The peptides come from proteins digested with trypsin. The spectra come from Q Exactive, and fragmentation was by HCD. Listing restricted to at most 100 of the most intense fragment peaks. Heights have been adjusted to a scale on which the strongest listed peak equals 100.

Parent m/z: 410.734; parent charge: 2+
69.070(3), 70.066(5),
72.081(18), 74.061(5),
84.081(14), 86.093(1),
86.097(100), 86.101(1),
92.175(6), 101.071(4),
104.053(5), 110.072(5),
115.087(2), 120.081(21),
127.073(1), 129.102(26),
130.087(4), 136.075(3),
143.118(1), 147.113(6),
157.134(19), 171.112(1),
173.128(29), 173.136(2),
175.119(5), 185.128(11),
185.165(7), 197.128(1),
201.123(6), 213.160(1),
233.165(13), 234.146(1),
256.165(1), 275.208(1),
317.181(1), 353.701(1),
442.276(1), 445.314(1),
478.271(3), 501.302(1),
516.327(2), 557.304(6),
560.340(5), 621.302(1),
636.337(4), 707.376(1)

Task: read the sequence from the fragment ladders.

The precursor, m/z 410.734 with charge state 2+, has neutral mass 819.453 Da.

y series, reading in from the C-terminus, initial value water plus a proton (19.018):
y1 147.113: +128.095 = K
y2 234.146: +87.033 = S
y(n) 636.337: +402.191 = a stretch of undetermined residues
y(n) 707.376: +71.039 = A
Remaining mass between the last y ion and MH+: 113.08 = L/I

b series, read from the N-terminus, beginning at a proton (1.007):
b2 185.128: +184.121 = possibly A + L/I
b3 256.165: +71.037 = A

b 256.165 plus y 234.146 differs from the neutral mass plus two protons by 331.16 = a stretch of undetermined residues

That gives LAA[331.16]SK; these steps do not settle the rest. L = Leu or Ile.

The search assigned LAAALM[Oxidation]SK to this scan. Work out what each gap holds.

ALM[Oxidation] weighs 331.157, for the gap of 331.16.
Whole peptide: calculated 819.452 Da, measured 819.453.

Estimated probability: 0.99
Explained peaks: y1 147.113 | y2 234.146 | y6 636.337 | y7 707.376 | b2 185.128 | b3 256.165 | y1-H2O 129.102 | y1-NH3 130.087 | y3-CH4SO 317.181 | y5-CH4SO 501.302 | a2 157.134 | immonium K-NH3 84.081 | immonium L/I 86.097 | immonium M 104.053